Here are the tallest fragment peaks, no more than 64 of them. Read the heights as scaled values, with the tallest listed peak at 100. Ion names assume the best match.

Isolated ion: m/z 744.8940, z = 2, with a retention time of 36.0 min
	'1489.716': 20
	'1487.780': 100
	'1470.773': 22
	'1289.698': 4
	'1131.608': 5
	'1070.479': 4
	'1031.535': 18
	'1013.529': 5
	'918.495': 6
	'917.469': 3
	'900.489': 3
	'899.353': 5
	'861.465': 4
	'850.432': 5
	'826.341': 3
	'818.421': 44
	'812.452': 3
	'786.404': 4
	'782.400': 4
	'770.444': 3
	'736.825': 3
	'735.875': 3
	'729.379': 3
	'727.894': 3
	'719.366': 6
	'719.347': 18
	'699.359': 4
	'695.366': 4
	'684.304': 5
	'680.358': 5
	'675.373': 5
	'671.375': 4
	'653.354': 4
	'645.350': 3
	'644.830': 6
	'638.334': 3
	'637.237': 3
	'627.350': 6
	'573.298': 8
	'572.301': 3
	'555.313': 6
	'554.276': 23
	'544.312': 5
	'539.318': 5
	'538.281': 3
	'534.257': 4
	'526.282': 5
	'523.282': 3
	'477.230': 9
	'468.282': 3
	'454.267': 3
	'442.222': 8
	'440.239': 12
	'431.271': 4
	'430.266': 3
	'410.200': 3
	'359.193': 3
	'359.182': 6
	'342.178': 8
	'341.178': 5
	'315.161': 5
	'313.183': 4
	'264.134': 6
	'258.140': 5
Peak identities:
258.140 → b2
359.193 → b7++
653.354 → y6-H2O
671.375 → y6
699.359 → b7-H2O
818.421 → b8
1013.529 → y10-H2O
1031.535 → y10
Call: KELSSATTTNINLP (prob. 30%); else something unlisted (prob. 70%)
Neutral mass: 1487.773 Da

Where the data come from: Digested with trypsin.